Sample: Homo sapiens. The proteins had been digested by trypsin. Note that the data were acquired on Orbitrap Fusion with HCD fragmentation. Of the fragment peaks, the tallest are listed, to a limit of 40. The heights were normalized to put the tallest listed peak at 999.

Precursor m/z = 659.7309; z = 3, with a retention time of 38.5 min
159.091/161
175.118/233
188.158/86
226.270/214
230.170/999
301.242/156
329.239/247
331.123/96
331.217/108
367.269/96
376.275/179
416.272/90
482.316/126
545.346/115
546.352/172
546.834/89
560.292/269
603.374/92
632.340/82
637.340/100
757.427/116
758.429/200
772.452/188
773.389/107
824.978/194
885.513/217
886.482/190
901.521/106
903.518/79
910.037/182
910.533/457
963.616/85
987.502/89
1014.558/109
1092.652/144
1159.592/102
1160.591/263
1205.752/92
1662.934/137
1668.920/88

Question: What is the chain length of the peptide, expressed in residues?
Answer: A total of 11 residues.

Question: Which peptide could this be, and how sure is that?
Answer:
* [+229.1629]-VSQDLIETEK[+229.1629]K[+229.1629] (99%)

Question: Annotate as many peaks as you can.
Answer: cleaved tag (230.170), a1 (301.242), b1 (329.239), internal SQD (331.123), y2++ (367.269), y1 (376.275), b2 (416.272), y4++ (482.316), y5++ (546.834), y6++ (603.374), b5 (772.452), y10++ (824.978), b6 (885.513), y4 (963.616), b7 (1014.558), y5 (1092.652), y6 (1205.752)